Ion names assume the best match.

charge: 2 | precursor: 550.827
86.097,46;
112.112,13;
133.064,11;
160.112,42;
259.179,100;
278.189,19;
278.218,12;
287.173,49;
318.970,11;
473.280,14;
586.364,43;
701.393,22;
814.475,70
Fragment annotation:
a(3): 259.18
y(7): 814.48
b(3): 287.17
immonium L/I: 86.10
y(6): 701.39
y(4): 473.28
Sequence: AKSLVEQVAR (confidence 90%)
Matched intensity: 67%; Bonds covered: 3 of 9; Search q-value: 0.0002; Order taken from the database: A1-S3, V5-E6, Q7-R10

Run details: The sample derives from Saccharomyces cerevisiae. The sample: strain: BY4741; material: cells; genotype: ARD1-protein A tagged; treatment: bait Ard1p (NatA); extract: IgG affinity purification of translating ribosomes (sel-TRAP). Digest: trypsin. Instrument: Q Exactive; fragmentation: HCD.